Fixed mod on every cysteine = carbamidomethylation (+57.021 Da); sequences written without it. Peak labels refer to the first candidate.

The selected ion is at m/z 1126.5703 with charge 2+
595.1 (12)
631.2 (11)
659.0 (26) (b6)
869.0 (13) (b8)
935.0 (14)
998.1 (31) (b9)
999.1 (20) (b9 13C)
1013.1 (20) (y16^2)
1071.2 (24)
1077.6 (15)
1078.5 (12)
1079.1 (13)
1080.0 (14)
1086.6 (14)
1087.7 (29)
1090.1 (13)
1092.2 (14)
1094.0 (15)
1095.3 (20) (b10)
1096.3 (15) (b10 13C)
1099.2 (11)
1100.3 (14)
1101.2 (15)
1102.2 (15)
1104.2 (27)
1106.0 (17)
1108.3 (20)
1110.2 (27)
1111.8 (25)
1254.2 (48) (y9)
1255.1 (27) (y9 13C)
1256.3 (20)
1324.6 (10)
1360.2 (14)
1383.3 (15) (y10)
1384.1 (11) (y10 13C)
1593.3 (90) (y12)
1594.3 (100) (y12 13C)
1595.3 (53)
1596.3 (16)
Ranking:
  ILDM(+15.99)GLPLEPYEWYLDLR, probability 0.90
Modifications: oxidation on M4
Cleavages seen: 5 of 17
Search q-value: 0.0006
Order taken from the database: D3-L6, P7-L8, Y11-R18

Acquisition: Enzyme used for proteolysis: trypsin. The spectra were recorded with CID fragmentation. Fragment masses are of low resolution, good to about 0.5 m/z.